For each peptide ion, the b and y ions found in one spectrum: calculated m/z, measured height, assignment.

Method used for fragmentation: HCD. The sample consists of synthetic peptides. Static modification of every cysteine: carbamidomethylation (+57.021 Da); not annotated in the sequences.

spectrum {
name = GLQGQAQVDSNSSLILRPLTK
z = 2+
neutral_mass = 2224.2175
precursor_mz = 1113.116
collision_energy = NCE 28
m/z|I(rel)|annotation
299.171|167|b3
356.193|168|b4
458.297|281|y4
555.289|129|b6
614.398|478|y5
727.482|380|y6
782.416|219|b8
840.567|293|y7
871.494|275|y16(2+)
897.442|207|b9
935.523|229|y17(2+)
964.034|687|y18(2+)
1028.063|571|y19(2+)
1040.683|213|y9
1127.715|172|y10
1328.790|732|y12
1443.817|999|y13
1542.885|664|y14
1611.834|146|b16
1670.944|572|y15
1741.981|550|y16
1767.935|291|b17
}

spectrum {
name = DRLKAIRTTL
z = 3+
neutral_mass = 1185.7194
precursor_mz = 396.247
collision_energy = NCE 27
m/z|I(rel)|annotation
132.102|786|y1
193.113|3|b3(2+)
233.150|136|y2
257.161|177|b4(2+)
272.135|800|b2
292.679|999|b5(2+)
302.195|47|y5(2+)
334.197|34|y3
337.713|178|y6(2+)
349.221|123|b6(2+)
385.219|628|b3
401.761|82|y7(2+)
427.272|235|b7(2+)
458.303|27|y8(2+)
477.796|114|b8(2+)
490.298|735|y4
513.314|680|b4
528.320|709|b9(2+)
536.353|9|y9(2+)
584.352|114|b5
603.382|744|y5
674.420|848|y6
697.436|8|b6
802.515|20|y7
}

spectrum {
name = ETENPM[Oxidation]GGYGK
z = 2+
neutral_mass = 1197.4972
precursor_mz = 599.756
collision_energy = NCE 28
m/z|I(rel)|annotation
147.113|29|y1
204.134|125|y2
231.098|96|b2
360.140|45|b3
363.168|283|y7(2+)
367.198|36|y3
420.189|68|y8(2+)
424.219|53|y4
474.183|32|b4
481.241|224|y5
484.711|16|y9(2+)
535.235|25|y10(2+)
571.236|4|b5
628.276|67|y6
718.271|9|b6
725.329|999|y7
832.314|7|b8
839.372|241|y8
968.414|172|y9
995.378|13|b9
1069.462|13|y10
}

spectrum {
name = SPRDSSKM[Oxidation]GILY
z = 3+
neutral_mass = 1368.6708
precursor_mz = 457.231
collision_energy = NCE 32
m/z|I(rel)|annotation
182.081|999|y1
185.092|11|b2
228.614|12|b4(2+)
272.130|12|b5(2+)
295.165|159|y2
341.193|38|b3
379.693|26|b7(2+)
414.220|18|y7(2+)
453.211|47|b8(2+)
456.220|80|b4
457.736|12|y8(2+)
481.722|242|b9(2+)
538.264|290|b10(2+)
543.252|72|b5
594.806|43|b11(2+)
630.284|130|b6
641.827|6|y11(2+)
758.379|249|b7
827.433|7|y7
905.415|24|b8
962.436|14|b9
1075.520|15|b10
}

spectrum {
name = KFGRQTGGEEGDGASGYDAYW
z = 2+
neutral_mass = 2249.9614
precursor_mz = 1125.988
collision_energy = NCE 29
m/z|I(rel)|annotation
205.097|116|y1
368.160|240|y2
617.352|68|b5
660.302|49|b13(2+)
695.821|103|b14(2+)
718.399|61|b6
739.337|84|b15(2+)
767.848|71|b16(2+)
849.379|217|b17(2+)
906.893|999|b18(2+)
942.411|709|b19(2+)
961.485|88|b9
989.400|53|y9
1023.943|678|b20(2+)
1090.528|116|b10
1262.576|229|b12
1390.635|57|b14
}

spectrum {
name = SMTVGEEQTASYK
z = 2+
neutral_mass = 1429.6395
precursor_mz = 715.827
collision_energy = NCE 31
m/z|I(rel)|annotation
147.113|36|y1
219.080|231|b2
310.176|48|y2
320.127|223|b3
397.208|125|y3
468.245|75|y4
476.217|7|b5
556.267|24|y10(2+)
569.293|84|y5
606.791|8|y11(2+)
697.352|86|y6
826.394|151|y7
955.437|133|y8
1012.458|999|y9
1111.527|233|y10
1212.574|192|y11
}

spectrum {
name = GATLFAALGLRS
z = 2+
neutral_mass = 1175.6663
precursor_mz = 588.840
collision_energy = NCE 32
m/z|I(rel)|annotation
129.066|13|b2
230.114|251|b3
262.151|29|y2
343.198|47|b4
375.235|35|y3
432.257|245|y4
490.266|20|b5
545.341|175|y5
616.378|355|y6
687.415|687|y7
834.483|999|y8
947.567|130|y9
1048.615|21|y10
}

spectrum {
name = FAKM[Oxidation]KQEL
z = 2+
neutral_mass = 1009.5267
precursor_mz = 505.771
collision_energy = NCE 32
m/z|I(rel)|annotation
132.102|348|y1
219.113|659|b2
261.145|91|y2
311.673|43|b5(2+)
347.208|176|b3
375.702|466|b6(2+)
389.203|130|y3
396.718|883|y6(2+)
432.236|999|y7(2+)
440.223|789|b7(2+)
494.243|156|b4
517.298|331|y4
622.338|167|b5
664.333|387|y5
750.397|192|b6
792.428|534|y6
863.466|222|y7
879.439|54|b7
}